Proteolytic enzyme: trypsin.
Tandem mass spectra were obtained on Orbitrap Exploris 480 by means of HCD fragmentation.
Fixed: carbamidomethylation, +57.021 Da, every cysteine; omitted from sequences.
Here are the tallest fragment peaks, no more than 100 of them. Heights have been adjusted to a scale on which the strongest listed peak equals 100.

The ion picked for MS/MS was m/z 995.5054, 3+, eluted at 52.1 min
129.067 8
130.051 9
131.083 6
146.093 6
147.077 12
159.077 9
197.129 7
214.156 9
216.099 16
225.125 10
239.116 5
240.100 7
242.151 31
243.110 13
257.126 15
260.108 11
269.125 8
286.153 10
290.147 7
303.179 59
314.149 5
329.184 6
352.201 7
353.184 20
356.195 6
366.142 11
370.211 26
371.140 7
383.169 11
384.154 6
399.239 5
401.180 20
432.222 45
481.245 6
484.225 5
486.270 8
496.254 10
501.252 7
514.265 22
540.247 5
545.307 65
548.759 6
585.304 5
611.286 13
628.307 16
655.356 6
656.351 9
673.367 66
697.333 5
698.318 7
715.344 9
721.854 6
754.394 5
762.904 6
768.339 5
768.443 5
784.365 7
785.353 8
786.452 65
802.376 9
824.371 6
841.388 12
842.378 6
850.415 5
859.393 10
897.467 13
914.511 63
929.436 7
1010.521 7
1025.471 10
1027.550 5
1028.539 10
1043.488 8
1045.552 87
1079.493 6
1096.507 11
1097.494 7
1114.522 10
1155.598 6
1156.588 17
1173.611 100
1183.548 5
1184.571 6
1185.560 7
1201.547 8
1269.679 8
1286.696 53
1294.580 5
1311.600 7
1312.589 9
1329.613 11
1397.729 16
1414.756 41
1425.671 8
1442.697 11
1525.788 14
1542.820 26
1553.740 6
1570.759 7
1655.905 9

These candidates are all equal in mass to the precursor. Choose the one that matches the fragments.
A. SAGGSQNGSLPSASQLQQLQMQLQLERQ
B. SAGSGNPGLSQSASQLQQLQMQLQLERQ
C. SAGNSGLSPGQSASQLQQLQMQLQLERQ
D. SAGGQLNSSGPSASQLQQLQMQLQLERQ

D, peptide SAGGQLNSSGPSASQLQQLQMQLQLERQ. A count of matched b and y ions gives 22 for A, 21 for B, 21 for C and 27 for D.

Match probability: 90%
Peak assignments:
129.067: y1-H2O+
130.051: y1-NH3+
131.083: a2+
147.077: y1+
159.077: b2+
214.156: internal QL-CO
216.099: b3+
242.151: internal QL
243.110: internal GGQ
257.126: internal QQ
260.108: internal QM
286.153: y2-NH3+
303.179: y2+
314.149: internal AGGQ
329.184: internal SQL
356.195: internal QLN
370.211: internal QLQ
383.169: b5-H2O+
384.154: b5-NH3+
399.239: internal LER
401.180: b5+
432.222: y3+
486.270: a6+
496.254: b6-H2O+
501.252: internal QLQM
514.265: b6+
545.307: y4+
611.286: b7-NH3+
628.307: b7+
655.356: y5-H2O+
673.367: y5+
697.333: b8-H2O+
698.318: b8-NH3+
715.344: b8+
762.904: y12-H2O++
768.443: y6-H2O+
784.365: b9-H2O+
785.353: b9-NH3+
786.452: y6+
802.376: b9+
841.388: b10-H2O+
859.393: b10+
914.511: y7+
1025.471: b12-H2O+
1027.550: y8-H2O+
1043.488: b12+
1045.552: y8+
1096.507: b13-H2O+
1097.494: b13-NH3+
1114.522: b13+
1155.598: y9-H2O+
1156.588: y9-NH3+
1173.611: y9+
1183.548: b14-H2O+
1201.547: b14+
1269.679: y10-NH3+
1286.696: y10+
1311.600: b15-H2O+
1312.589: b15-NH3+
1329.613: b15+
1397.729: y11-NH3+
1414.756: y11+
1425.671: b16-NH3+
1442.697: b16+
1525.788: y12-NH3+
1542.820: y12+
1553.740: b17-NH3+
1570.759: b17+
1655.905: y13+